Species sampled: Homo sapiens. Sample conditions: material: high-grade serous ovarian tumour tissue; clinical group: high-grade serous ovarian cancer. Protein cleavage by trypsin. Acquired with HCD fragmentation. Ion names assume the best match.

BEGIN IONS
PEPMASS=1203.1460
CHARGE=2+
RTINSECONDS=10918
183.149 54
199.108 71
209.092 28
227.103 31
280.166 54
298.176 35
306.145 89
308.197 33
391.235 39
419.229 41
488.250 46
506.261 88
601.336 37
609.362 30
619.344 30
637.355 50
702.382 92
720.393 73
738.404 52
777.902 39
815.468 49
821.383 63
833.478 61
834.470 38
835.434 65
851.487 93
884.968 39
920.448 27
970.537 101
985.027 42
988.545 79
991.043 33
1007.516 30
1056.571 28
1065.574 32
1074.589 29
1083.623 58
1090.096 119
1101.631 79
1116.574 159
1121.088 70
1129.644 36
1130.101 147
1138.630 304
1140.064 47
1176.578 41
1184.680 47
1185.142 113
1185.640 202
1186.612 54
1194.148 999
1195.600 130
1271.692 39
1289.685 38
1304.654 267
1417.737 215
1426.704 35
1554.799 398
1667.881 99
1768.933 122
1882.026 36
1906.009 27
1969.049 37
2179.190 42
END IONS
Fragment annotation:
199.108	a2
209.092	b2-18
227.103	b2
280.166	PLS-18 internal
298.176	PLS internal
306.145	b3-18
308.197	PPL internal
419.229	b4-18
506.261	b5-18
609.362	a6
619.344	b6-18
637.355	b6
720.393	b7-18
738.404	b7
777.902	y13^2+
821.383	y6
833.478	b8-18
851.487	b8
884.968	y15^2+
920.448	y7
970.537	b9-18
985.027	y17^2+
988.545	b9
991.043	b18-18^2+
1056.571	b19-18^2+
1065.574	b19^2+
1083.623	b10-18
1090.096	y19^2+
1101.631	b10
1116.574	y9
1121.088	b20-18^2+
1130.101	b20^2+
1138.630	y20^2+
1184.680	b11-18
1194.148	p-18^2+
1271.692	b12-18
1304.654	y11
1417.737	y12
1554.799	y13
1667.881	y14
1768.933	y15
1882.026	y16
1969.049	y17
2179.190	y19
Peptide call: EPPLSLTIHLTSPVVREEMEK
Chance of being right: 99%
Runners-up: none found
PTMs: none | Error: +4.3 ppm | Explained intensity: 79% | Backbone bonds with an ion: 14 of 20 | Protein: Interleukin enhancer-binding factor 3 (ILF3, Q12906) | Location: 162-182 | Organism: Homo sapiens | Neutral mass: 2404.277 Da